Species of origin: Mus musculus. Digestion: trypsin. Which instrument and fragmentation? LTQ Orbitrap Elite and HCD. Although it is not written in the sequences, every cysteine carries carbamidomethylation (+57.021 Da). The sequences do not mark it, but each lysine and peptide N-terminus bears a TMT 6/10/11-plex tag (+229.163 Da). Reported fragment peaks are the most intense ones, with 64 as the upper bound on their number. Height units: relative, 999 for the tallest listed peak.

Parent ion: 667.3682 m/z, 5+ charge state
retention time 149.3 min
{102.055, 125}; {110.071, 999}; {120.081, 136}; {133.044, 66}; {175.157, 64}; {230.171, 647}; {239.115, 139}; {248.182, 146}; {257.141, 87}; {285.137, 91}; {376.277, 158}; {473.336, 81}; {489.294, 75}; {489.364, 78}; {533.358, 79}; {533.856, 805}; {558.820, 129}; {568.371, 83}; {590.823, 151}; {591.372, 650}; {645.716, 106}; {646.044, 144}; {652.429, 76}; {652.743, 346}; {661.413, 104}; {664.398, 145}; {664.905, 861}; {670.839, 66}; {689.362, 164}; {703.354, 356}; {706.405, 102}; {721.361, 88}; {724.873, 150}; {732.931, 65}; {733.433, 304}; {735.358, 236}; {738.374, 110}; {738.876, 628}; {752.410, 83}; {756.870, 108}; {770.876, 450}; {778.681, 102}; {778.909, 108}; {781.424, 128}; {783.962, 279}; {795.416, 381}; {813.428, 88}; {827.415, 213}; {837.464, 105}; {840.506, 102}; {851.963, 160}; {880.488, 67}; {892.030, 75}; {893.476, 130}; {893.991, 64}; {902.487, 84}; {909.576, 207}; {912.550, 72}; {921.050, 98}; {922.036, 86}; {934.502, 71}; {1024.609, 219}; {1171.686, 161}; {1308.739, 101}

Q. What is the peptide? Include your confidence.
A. M[Oxidation]ESTEKCEAIITHFN[Deamidated]GKYIK
ID confidence: 98%

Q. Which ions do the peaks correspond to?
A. y1 +K 376.277; y2 +I 489.364; y3 +Y 652.429; y5^2+ +GK 533.856; y6^2+ +N[Deamidated] 591.372; y7^2+ +F 664.905; y8^2+ +H 733.433; y8^3+ 489.294; y9^2+ +T 783.962; y10^2+ +I 840.506; y16^3+ 880.488; b6^2+ 590.823; b7^2+ +C 670.839; b8^2+ +E 735.358; b9^2+ +A 770.876; b10^2+ +I 827.415; b12^2+ +IT 934.502; internal TH 239.115; internal HF-CO 257.141; internal HF 285.137; E immonium 102.055; H immonium 110.071; F immonium 120.081; C(cam) immonium 133.044; whole tag 230.171

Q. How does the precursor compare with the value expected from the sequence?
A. That is an error of +2.4 ppm, since the calculated m/z is 667.3666.